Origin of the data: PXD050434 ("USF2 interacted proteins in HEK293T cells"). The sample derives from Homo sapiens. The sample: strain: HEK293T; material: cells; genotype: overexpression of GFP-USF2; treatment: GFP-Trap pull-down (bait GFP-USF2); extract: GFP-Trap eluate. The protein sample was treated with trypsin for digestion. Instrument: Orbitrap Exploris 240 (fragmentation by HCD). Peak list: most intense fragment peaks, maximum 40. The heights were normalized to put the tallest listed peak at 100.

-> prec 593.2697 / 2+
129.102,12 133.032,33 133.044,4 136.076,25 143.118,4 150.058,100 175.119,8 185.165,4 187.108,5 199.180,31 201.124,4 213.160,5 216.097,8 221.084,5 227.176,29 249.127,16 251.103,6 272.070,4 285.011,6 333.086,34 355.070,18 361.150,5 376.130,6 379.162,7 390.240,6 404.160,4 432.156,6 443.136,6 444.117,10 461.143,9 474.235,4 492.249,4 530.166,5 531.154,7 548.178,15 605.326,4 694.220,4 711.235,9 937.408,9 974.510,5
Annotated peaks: y1+ +M = 150.058, y2+ +V = 249.127, b2+ +IL = 227.176, b3+ +Y = 390.240, b5+ +SQ = 605.326, b8+ +C[Carbamidomethyl]GD = 937.408, a2+ = 199.180, int SQ = 216.097, int YS = 251.103, int C[Carbamidomethyl]GD = 333.086, int YSQ-H2O = 361.150, int SQC[Carbamidomethyl] = 376.130, int YSQ = 379.162, int C[Carbamidomethyl]GDV = 432.156, int QC[Carbamidomethyl]GD = 461.143, int LYSQ = 492.249, immonium C(cam) = 133.044, immonium Y = 136.076
Matches:
1. ILYSQC[Carbamidomethyl]GDVM, probability 0.99
Monoisotopic mass: 1184.5206 Da; Precursor mass error: +3.6 ppm; Backbone bonds with an ion: 5 of 9; Neutral mass: 1184.525 Da; Order taken from the database: S4-Q5, C6-D8